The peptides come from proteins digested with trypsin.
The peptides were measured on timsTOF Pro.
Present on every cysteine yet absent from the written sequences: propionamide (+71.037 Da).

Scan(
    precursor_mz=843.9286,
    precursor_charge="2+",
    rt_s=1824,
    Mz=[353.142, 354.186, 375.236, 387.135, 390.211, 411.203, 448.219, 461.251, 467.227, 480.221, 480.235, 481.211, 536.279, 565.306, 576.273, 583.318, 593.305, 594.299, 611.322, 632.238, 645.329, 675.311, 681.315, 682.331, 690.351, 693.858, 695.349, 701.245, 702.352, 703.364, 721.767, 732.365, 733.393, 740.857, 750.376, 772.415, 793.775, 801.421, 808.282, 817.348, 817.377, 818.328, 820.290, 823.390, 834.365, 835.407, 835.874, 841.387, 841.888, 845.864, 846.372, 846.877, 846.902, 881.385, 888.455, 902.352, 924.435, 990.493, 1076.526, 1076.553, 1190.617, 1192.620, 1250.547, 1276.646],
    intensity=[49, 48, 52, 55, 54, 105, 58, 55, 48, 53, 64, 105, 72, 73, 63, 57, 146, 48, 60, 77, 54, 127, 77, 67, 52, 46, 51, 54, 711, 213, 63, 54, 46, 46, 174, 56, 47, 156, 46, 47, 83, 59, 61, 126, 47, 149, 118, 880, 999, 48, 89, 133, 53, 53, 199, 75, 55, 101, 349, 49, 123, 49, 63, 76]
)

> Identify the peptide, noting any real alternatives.
GPQQSISTSVGPSASQR, 99%

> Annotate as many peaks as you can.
{"390.211": "y3", "411.203": "b4", "461.251": "y4", "480.221": "b5-H2O", "481.211": "b5-NH3", "583.318": "a6", "593.305": "b6-H2O", "594.299": "b6-NH3", "611.322": "b6", "645.329": "y6", "681.315": "b7-NH3", "693.858": "y14-H2O++", "702.352": "y7", "801.421": "y8", "835.407": "p-NH3++", "888.455": "y9", "1076.526": "y11", "1276.646": "y13"}

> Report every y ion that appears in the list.
y3, y4, y6, y7, y8, y9, y11 and y13.

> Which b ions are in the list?
b4 and b6.